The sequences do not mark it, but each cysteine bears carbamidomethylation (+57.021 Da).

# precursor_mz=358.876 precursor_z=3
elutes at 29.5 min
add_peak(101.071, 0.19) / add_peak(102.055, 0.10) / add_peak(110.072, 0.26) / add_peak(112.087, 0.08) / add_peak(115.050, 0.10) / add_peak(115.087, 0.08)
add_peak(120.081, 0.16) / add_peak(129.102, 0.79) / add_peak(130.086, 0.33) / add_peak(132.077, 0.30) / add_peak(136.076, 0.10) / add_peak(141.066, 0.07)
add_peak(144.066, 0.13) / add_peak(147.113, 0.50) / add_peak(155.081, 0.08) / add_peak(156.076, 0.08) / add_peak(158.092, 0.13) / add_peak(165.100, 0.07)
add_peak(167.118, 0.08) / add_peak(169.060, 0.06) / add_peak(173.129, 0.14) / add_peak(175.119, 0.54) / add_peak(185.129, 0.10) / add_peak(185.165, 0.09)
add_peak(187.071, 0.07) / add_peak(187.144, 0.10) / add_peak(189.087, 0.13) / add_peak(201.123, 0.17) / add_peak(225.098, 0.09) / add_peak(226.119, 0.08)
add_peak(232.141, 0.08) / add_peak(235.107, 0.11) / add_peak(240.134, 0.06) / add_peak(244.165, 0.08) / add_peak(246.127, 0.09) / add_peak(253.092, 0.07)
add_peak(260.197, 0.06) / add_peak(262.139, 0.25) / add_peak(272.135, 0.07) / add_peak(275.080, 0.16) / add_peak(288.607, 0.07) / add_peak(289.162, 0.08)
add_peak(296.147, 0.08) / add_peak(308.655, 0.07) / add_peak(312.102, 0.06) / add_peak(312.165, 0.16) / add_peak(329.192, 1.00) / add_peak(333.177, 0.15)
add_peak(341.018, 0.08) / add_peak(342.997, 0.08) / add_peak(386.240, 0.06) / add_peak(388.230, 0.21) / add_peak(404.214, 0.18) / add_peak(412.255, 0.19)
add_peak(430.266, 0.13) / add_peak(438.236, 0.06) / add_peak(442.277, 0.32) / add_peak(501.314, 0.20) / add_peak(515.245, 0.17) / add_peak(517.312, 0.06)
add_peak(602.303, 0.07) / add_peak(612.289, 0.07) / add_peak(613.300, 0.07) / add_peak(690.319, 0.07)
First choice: KTVTIQAADK
Conf.: secure
Calculated mass: 1073.6081 Da
Share of listed intensity explained: 29%
Bonds covered: 5 of 9
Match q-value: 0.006
Protein match: Large ribosomal subunit protein eL28z (RPL28A, O82204)
Residues: 55-64
Observed mass: 1073.606 Da
Residues the ladder does not order: K1-T4, I5-Q6
What each peak is:
y1-H2O	129.102
y1	147.113
y1-NH3	130.086
y2	262.139
b4-H2O	412.255
imm Q	101.071
y4	404.214
y5-NH3	515.245
y3	333.177
b4	430.266

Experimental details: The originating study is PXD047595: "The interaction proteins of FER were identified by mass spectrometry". The biological source of the sample is Arabidopsis thaliana. Conditions of this sample: genotype: FER-GFP transgenic; treatment: FER-GFP pull-down. Protease: trypsin. Run on Q Exactive Plus, fragmented with HCD.